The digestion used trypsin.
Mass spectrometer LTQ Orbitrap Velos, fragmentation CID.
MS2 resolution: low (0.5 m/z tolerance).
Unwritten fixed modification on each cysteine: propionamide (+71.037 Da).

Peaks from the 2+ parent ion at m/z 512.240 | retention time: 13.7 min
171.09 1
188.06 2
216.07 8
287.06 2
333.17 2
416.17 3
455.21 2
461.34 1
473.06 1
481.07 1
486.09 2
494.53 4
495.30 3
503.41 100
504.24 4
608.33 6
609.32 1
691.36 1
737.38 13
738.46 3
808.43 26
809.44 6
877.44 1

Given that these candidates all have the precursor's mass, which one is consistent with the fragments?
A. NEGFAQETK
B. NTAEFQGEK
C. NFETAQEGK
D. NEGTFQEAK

Choose B, NTAEFQGEK.

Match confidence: firm, 99%
Assigned peaks: 188.06: a2, 216.07: b2, 333.17: y3, 416.17: b4, 503.41: parent-H2O(2+), 608.33: y5, 609.32: y5+i, 691.36: b6, 737.38: y6, 738.46: y6+i, 808.43: y7, 809.44: y7+i, 877.44: b8